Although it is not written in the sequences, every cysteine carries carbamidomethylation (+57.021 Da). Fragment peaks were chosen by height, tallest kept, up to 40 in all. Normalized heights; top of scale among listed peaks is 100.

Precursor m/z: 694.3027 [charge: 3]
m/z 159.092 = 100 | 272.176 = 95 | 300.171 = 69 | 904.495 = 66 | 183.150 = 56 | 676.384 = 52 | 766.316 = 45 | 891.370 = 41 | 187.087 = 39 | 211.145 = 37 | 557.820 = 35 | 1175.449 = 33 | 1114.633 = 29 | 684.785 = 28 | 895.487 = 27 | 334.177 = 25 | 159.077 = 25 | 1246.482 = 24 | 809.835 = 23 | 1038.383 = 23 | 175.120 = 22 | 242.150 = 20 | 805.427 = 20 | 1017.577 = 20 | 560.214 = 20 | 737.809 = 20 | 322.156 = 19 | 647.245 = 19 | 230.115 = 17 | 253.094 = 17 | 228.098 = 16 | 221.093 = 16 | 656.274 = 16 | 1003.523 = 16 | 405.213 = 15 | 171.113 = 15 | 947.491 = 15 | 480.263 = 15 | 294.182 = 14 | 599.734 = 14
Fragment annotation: y5 = 560.214 | y6 +S = 647.245 | y9 +DFE = 1038.383 | y10 +H = 1175.449 | y11 +A = 1246.482 | y15²⁺ = 809.835 | y16²⁺ +Y = 891.370 | b2 +IW = 300.171 | a2 = 272.176 | GLA internal = 242.150 | YGL internal = 334.177 | YGLA internal = 405.213 | W immonium = 159.092
Best candidate: IWYGLAMAHDFESHDGMT (fairly confident, 90%)
Elemental formula: C93H129N23O28S2
Theoretical neutral mass: 2079.8819 Da
Backbone bonds with an ion: 7 of 17
Taxon: Chlamydomonas reinhardtii
Termini: one end was not made by the enzyme

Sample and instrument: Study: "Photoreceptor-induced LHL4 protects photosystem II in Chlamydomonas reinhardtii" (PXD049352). This sample is of Chlamydomonas reinhardtii origin. For digestion, trypsin was used. Note that the instrument was Orbitrap Exploris 480.